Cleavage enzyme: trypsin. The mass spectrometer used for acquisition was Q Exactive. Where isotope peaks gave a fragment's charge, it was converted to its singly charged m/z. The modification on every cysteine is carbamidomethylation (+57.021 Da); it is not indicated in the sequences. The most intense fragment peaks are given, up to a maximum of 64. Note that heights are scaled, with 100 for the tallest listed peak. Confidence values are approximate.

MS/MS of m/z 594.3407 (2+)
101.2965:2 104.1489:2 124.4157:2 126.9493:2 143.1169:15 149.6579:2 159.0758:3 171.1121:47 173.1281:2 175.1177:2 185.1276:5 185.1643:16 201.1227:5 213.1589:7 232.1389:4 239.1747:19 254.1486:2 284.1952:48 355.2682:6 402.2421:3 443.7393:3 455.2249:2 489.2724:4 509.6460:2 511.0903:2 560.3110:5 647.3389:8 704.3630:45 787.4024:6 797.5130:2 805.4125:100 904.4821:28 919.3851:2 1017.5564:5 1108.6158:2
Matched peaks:
143.12: a2+
159.08: internal TG
171.11: b2+
173.13: internal VT-CO
175.12: y1+
185.13: internal AL
185.16: internal LV-CO
201.12: internal VT
213.16: internal LV
232.14: y2+
284.20: b3+
402.24: y4+
443.74: y10-H2O++
489.27: y5+
560.31: y6+
647.34: y7+
704.36: y8+
787.40: y9-H2O+
805.41: y9+
904.48: y10+
1017.56: y11+
First choice: VALVTGSASGIGR
Match probability: 0.99
Alternative assignments: none in contention
Modifications: none
Chemical formula: C50H90N16O17
Precursor mass error: -0.1 ppm
Cleavages seen: 10 of 12
Precursor neutral mass: 1186.667 Da
Stretches of unproven order: V1-A2, G10-I11